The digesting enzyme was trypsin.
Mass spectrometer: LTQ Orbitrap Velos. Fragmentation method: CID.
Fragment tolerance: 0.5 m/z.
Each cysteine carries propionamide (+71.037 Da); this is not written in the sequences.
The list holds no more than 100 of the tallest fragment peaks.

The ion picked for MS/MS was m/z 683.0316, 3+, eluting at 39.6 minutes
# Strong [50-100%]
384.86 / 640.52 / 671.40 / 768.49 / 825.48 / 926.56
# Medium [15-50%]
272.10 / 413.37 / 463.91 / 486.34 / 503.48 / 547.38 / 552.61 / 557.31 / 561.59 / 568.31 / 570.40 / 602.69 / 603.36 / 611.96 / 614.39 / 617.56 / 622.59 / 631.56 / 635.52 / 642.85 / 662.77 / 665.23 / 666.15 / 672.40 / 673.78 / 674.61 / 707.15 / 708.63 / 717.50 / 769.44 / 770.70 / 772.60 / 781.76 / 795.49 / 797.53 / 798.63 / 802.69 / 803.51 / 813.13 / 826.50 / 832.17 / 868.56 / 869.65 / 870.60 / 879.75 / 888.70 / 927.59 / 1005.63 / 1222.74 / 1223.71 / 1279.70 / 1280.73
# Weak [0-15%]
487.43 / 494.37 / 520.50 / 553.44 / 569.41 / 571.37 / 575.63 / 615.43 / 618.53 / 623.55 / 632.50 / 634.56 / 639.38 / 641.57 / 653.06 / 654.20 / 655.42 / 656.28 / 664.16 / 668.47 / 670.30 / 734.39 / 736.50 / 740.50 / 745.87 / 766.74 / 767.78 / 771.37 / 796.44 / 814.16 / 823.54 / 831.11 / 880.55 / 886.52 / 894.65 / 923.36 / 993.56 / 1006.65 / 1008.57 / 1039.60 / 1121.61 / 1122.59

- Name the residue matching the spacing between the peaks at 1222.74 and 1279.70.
  Observed difference: 56.96. Matching residue: glycine (G). Residue mass: 57.02.

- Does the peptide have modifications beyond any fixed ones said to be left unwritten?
  Negative.

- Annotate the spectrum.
  768.49 = y(8) | 825.48 = y(9) | 671.40 = y(7) | 384.86 = y(8)++ | 926.56 = y(10) | 640.52 = b(12)++ | 413.37 = y(9)++ | 631.56 = b(12)-H2O++ | 769.44 = y(8) M+1 | 611.96 = b(11)++ | 826.50 = y(9) M+1 | 486.34 = y(4) | 614.39 = y(6) | 1222.74 = b(11) | 1279.70 = b(12) | 888.70 = b(18)++ | 557.31 = y(5) | 672.40 = y(7) M+1 | 927.59 = y(10) M+1 | 463.91 = y(10)++ | 272.10 = y(2) | 717.50 = b(14)++ | 832.17 = b(17)++ | 561.59 = b(10)++ | 1280.73 = b(12) M+1 | 1223.71 = b(11) M+1 | 707.15 = y(15)++ | 1121.61 = b(10) | 771.37 = y(16)++ | 1008.57 = b(9) | 520.50 = y(11)++ | 615.43 = y(6) M+1 | 736.50 = b(6) | 487.43 = y(4) M+1 | 745.87 = b(15)++ | 1122.59 = b(10) M+1 | 1039.60 = y(11)

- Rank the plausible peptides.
  YKITETGSQLTGPGGATIPR 0.99

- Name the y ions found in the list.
  y2, y4, y5, y6, y7, y8, y9, y10, y11, y15 and y16.

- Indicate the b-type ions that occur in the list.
  b6, b9, b10, b11, b12, b14, b15, b17 and b18.